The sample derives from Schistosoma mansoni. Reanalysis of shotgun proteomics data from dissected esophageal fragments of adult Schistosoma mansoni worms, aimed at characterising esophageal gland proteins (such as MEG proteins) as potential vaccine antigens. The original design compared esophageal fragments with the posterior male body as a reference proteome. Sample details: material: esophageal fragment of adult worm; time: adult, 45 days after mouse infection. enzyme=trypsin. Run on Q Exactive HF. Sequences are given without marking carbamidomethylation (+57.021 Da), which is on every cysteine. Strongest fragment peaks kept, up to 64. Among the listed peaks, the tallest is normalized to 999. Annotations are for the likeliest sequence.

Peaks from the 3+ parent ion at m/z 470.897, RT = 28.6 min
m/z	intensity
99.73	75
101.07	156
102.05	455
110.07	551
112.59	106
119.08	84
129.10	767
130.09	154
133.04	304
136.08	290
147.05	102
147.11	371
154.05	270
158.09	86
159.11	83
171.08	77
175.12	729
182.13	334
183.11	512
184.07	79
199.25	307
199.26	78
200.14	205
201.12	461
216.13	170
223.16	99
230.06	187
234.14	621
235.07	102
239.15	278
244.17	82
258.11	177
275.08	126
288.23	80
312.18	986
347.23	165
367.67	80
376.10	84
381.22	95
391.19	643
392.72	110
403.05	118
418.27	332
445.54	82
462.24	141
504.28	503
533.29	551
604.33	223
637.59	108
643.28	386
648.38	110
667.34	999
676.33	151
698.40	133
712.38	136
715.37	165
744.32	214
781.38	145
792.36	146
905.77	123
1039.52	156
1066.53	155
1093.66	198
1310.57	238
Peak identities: 147.11 = y1, 234.14 = y2, 347.23 = y3, 418.27 = y4, 533.29 = y5, 604.33 = y6, 235.07 = b2, 462.24 = b4, 129.10 = y1-18, 130.09 = y1-17, 216.13 = y2-18, 201.12 = y4-17(2+), 715.37 = y7-18, 171.08 = b2-64, 258.11 = internal ADA, 102.05 = imm. E
Top hit: SM(ox)KVTDEADALSK
Est. probability: 0.99
Mods: oxidation on M2
Calculated mass: 1409.6708 Da
Matched intensity: 30%
Bonds covered: 8 of 12
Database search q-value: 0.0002
Observed mass: 1409.669 Da
Order taken from the database: S1-M2, K3-V4, T5-E7